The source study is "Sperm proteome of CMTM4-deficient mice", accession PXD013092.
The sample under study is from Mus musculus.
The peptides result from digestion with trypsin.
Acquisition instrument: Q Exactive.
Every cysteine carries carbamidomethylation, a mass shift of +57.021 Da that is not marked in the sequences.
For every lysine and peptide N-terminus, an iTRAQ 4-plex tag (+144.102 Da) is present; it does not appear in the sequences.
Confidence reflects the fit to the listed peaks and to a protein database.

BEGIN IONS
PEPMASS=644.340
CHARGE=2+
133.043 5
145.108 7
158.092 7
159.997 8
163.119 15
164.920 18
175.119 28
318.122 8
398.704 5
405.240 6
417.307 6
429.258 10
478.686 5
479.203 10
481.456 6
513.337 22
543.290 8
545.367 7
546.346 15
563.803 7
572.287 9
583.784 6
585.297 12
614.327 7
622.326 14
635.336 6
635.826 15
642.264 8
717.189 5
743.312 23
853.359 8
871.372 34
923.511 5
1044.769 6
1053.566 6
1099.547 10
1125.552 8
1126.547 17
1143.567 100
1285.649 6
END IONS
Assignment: KQTYGSCR
How sure: high, 99%
Modified residues: only the fixed ones | Molecular formula: C48[13C]6H90N16[15N]2O16S | Explained intensity: 35% | Bonds covered: 5 of 7 | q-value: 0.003 | Organism: Mus musculus | Residues whose order the peaks leave open: G5-C7
Fragment matches: 133.04 [immonium C(cam)], 145.11 [cleaved tag], 158.09 [y1-NH3], 175.12 [y1], 318.12 [y2-NH3], 405.24 [b4^2+], 417.31 [b1], 479.20 [y4], 545.37 [b2], 635.34 [parent-H2O^2+], 635.83 [parent-NH3^2+], 642.26 [y5], 743.31 [y6], 853.36 [y7-H2O], 871.37 [y7]